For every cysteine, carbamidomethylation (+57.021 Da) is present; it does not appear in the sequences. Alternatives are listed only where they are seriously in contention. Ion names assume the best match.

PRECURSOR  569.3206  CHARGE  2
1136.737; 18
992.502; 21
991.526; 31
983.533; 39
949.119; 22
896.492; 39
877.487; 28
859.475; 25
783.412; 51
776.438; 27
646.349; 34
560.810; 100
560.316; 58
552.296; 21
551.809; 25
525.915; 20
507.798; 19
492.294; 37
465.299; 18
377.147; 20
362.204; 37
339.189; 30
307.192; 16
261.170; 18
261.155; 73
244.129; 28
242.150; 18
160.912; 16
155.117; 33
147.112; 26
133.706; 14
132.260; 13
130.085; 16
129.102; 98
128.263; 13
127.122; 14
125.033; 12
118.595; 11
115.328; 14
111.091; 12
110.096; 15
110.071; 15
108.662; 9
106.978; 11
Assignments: 147.112 = y1+ +K, 261.155 = y2+ +N, 362.204 = y3+ +T, 646.349 = y6+ +GQV, 783.412 = y7+ +H, 896.492 = y8+ +L, 983.533 = y9+ +S, 155.117 = b1+ +(+26)-K, 242.150 = b2+ +S, 492.294 = b4+ +LH, 339.189 = b6++ +GQ, 776.438 = b7+ +V, 877.487 = b8+ +T, 991.526 = b9+ +N, 129.102 = y1-H2O+, 130.085 = y1-NH3+, 244.129 = y2-NH3+, 859.475 = b8-H2O+, 127.122 = a1+, 560.316 = p-H2O++, 560.810 = p-NH3++, 110.071 = imm. H
Top hit: (+26)-KSLHGQVTNK (probable, 90%)
PTMs: an acetaldehyde adduct on the N-terminus
Calculated mass: 1136.6302 Da
Share of listed intensity explained: 71%
From protein: CarboxypepD_reg-like domain-containing protein (Fjoh_1771, A5FJ21)
Protein's organism: Flavobacterium johnsoniae
Observed mass: 1136.627 Da

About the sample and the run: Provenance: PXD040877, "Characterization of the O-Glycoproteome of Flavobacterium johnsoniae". Organism of origin: Flavobacterium johnsoniae UW101. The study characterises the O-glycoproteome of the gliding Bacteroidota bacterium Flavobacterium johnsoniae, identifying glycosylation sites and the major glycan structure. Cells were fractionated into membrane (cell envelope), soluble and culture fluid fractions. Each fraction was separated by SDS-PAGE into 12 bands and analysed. Sample details: strain: UW101; extract: SDS-PAGE gel bands, trypsin digest. Proteolytic enzyme: trypsin. The mass spectrometer used for acquisition was Orbitrap Fusion Lumos.